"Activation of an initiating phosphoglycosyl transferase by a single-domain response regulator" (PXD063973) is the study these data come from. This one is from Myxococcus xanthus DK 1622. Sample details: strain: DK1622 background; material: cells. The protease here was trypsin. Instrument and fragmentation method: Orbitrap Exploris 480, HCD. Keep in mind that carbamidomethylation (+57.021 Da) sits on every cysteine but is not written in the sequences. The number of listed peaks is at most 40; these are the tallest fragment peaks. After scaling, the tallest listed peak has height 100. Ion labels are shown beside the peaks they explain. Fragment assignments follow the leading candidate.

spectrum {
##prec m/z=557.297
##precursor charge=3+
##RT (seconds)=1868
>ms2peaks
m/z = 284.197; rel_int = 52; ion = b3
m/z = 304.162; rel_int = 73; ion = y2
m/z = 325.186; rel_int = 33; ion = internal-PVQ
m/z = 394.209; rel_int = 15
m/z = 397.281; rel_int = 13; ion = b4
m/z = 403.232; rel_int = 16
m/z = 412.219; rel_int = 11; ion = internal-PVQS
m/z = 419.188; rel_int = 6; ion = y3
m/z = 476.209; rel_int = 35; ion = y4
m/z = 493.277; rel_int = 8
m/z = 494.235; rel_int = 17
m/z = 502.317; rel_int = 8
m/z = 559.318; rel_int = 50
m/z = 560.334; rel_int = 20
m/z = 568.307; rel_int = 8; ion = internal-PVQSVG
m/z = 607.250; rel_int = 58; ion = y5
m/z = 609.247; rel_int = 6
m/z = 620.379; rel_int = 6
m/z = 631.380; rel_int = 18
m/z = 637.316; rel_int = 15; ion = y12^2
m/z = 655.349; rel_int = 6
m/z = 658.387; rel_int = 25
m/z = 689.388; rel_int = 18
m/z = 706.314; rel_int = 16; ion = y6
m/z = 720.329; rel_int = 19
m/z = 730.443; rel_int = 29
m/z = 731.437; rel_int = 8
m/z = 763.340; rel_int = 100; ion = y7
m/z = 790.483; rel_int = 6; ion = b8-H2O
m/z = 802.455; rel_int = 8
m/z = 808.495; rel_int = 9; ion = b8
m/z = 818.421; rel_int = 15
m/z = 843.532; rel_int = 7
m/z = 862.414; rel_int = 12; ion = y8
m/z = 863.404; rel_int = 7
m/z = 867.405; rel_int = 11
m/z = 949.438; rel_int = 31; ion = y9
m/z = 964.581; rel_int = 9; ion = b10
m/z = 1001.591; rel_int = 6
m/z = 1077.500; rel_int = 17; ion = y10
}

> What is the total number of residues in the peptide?
16 residues.

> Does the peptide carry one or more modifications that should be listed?
No, none.

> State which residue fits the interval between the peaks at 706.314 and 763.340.
Observed difference: 57.026. Matching residue: glycine (G). Residue mass: 57.021.

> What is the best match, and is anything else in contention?
AVLLPVQSVGVMGDER (prob. 0.90)

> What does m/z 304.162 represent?
What appears at m/z 304.162 is y2, namely the last 2 residues (ER), charge 1+.